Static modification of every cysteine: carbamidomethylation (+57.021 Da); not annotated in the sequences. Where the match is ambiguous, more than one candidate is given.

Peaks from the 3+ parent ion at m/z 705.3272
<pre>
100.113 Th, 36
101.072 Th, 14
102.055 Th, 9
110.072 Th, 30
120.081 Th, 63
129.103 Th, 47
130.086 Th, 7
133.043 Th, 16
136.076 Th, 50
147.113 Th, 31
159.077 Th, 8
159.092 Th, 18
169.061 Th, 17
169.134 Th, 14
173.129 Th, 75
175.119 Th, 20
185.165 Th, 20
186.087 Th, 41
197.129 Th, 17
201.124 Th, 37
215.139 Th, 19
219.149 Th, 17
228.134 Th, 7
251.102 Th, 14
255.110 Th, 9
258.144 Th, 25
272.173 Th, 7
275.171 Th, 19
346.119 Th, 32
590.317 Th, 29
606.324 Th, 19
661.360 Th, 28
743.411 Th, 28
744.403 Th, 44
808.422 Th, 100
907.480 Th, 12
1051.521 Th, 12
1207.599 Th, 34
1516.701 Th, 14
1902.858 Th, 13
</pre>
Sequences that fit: {"ANCIDSTADSATVFASEVQK": "90%"}
Modified residues: only the fixed ones
Chemical formula: C87H140N24O35S
Explained intensity: 47%
Fragment ions: y1 147.113, y2 275.171, y5 590.317, y6 661.360, y7 808.422, y8 907.480, b2 186.087, b3 346.119, y1-H2O 129.103, y1-NH3 130.086, y2-NH3 258.144, b2-NH3 169.061, imm Q 101.072, imm E 102.055, imm F 120.081, imm C(cam) 133.043

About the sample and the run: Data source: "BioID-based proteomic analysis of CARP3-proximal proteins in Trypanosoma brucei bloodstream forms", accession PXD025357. Organism of origin: Trypanosoma brucei. Recorded for this sample: material: cells; time: bloodstream form. Proteins were proteolysed with trypsin. The spectra were recorded on Q Exactive. Peaks come from MaxQuant's processed lists, in which most multiply charged fragments are given as 1+.